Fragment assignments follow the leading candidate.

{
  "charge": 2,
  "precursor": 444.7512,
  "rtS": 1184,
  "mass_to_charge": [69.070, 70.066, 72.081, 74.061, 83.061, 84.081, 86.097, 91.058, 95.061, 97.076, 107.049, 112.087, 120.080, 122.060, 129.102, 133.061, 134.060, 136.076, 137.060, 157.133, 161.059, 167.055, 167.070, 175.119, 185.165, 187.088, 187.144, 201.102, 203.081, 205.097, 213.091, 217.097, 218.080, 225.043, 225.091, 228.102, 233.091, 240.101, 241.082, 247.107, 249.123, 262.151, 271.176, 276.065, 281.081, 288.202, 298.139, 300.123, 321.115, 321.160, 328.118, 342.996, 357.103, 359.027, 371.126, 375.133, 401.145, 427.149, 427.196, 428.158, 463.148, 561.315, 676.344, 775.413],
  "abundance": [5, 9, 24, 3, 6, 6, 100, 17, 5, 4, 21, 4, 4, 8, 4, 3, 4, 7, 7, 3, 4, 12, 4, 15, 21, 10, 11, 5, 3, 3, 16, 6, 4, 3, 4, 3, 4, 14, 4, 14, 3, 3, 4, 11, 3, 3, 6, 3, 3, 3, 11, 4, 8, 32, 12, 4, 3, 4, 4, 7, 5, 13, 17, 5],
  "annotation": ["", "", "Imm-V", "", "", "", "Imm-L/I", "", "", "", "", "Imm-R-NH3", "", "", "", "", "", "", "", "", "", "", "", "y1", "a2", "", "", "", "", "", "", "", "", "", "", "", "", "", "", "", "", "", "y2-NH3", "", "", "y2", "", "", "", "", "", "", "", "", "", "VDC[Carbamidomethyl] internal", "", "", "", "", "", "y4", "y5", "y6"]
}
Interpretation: IVDC[Carbamidomethyl]IIR
Est. probability: 0.99
Could also be: nothing close
Intensity explained: 36%
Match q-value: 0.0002
Protein: Fatty acid synthase subunit beta (FAS1, P07149)
Position in protein: 479-485
Measured neutral mass: 887.488 Da

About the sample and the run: Sampled organism(s): Saccharomyces cerevisiae. Experimental condition: strain: BY4741; material: anti-HA immunoprecipitate of cell lysate; genotype: wild type; treatment: anti-HA immunoprecipitation; medium: YPD; extract: in-gel tryptic digest. enzyme=trypsin. Instrument: Q Exactive HF (fragmentation by HCD).